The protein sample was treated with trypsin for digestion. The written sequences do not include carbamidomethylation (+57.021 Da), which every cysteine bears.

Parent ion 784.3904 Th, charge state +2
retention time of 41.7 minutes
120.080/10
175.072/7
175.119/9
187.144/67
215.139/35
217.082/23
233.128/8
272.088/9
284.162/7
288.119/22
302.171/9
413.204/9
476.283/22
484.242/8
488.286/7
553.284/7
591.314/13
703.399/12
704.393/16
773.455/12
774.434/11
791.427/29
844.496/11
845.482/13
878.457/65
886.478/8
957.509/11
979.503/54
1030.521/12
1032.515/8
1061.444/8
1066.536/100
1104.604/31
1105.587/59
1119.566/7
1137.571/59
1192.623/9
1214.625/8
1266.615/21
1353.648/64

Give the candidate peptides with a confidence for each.
TLSEASTSSLDSITR
Posterior probability: 0.90

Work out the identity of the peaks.
175.07 int(SS); 175.12 y1; 187.14 a2; 215.14 b2; 217.08 int(SE); 284.16 b3-H2O; 288.12 int(SEA); 302.17 b3; 413.20 b4-H2O; 476.28 y4; 484.24 b5-H2O; 591.31 y5; 704.39 y6; 791.43 y7; 878.46 y8; 979.50 y9; 1066.54 y10; 1119.57 y11-H2O; 1137.57 y11; 1266.62 y12; 1353.65 y13